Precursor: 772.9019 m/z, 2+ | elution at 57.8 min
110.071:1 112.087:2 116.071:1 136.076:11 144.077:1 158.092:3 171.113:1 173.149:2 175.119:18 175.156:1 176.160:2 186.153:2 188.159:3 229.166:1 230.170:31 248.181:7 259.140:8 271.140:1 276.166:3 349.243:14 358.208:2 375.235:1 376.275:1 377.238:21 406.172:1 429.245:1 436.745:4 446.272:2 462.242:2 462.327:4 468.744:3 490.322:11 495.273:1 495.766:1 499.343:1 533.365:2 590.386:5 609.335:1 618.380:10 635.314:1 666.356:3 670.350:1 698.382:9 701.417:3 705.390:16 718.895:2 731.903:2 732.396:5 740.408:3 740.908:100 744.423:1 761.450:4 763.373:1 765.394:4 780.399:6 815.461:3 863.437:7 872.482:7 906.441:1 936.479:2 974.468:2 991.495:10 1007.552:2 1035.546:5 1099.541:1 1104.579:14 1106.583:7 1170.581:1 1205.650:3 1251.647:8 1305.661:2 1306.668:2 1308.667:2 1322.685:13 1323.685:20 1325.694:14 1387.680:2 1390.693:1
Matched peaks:
y1 +R 175.119
y2 +T 276.166
y3 +V 375.235
y4 +A 446.272
y5 +Y 609.335
y6 +G 666.356
y7 +N 780.399
b1 +[+229.1629]-F 377.238
b2 +L 490.322
b3 +Q 618.380
b6 +M[+15.9949]NG 936.479
b7 +Y 1099.541
b8 +A 1170.581
y1-NH3 158.092
y2-NH3 259.140
y3-NH3 358.208
y4-NH3 429.245
y7-NH3 763.373
y8-CH4SO 863.437
y9-CH4SO 991.495
y10-CH4SO 1104.579
b4-CH4SO 701.417
b5-CH4SO 815.461
b6-CH4SO 872.482
b7-CH4SO 1035.546
b8-CH4SO 1106.583
b9-CH4SO 1205.650
b9-H2O 1251.647
a1 349.243
a2 462.327
a3 590.386
precursor-CH4SO 2+ 740.908
internal NGYA 406.172
immonium R-NH3 112.087
immonium Y 136.076
whole tag 230.170
Peptide call: [+229.1629]-FLQM[+15.9949]NGYAVTR
Confidence: almost certain, 99%
Other contenders: none
PTMs: a TMT 6/10/11-plex tag on the N-terminus and oxidation on M4 | Theoretical neutral mass: 1543.8020 Da | Explained intensity: 69% | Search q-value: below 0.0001 | Protein match: Ryanodine receptor 1 (RYR1, A0A3Q2ID92) | Position in protein: 2930-2940 | Species: Equus caballus | Residues whose order the peaks leave open: none

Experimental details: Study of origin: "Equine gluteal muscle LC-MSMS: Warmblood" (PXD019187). The origin of the sample is Equus caballus. The sample: strain: Warmblood; material: gluteus medius muscle; mixed groups: myofibrillar myopathy and control horses in one TMT10 set; extract: RIPA buffer protein extract, tryptic peptides. The proteins underwent trypsin digestion. Data acquired on Q Exactive HF.